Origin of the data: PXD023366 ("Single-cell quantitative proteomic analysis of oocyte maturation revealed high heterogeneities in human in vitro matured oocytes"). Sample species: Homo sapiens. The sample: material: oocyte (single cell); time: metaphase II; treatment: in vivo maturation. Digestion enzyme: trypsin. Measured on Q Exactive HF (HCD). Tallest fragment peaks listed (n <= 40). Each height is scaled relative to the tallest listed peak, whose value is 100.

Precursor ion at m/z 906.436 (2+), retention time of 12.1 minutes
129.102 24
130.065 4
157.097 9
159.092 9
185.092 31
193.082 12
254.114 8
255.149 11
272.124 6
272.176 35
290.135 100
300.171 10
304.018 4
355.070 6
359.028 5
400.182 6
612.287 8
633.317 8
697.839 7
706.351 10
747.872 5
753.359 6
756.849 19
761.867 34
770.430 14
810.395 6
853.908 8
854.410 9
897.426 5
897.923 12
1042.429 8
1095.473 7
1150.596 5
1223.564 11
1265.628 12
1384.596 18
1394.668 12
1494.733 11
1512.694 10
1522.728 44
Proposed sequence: WLKGERPGPEDEQPSS
ID confidence: 99%
Modified residues: none
Chemical formula: C78H118N22O28
Calculated monoisotopic mass: 1810.8486 Da
Explained intensity: 82%
Cleavages seen: 9 of 15
Measured neutral mass: 1810.857 Da
Peak identities: 193.082 [y2+] | 290.135 [y3+] | 1042.429 [y10+] | 1384.596 [y13+] | 1512.694 [y14+] | 756.849 [y14++] | 300.171 [b2+] | 770.430 [b6+] | 1150.596 [b10+] | 1265.628 [b11+] | 633.317 [b11++] | 1394.668 [b12+] | 697.839 [b12++] | 1522.728 [b13+] | 761.867 [b13++] | 810.395 [b14++] | 853.908 [b15++] | 272.124 [y3-H2O+] | 400.182 [y4-H2O+] | 753.359 [b13-NH3++] | 272.176 [a2+] | 1494.733 [a13+] | 897.426 [prec-H2O++] | 897.923 [prec-NH3++] | 157.097 [int PS-CO] | 185.092 [int PS] | 159.092 [W immonium] | 854.410 [b15++ isotope]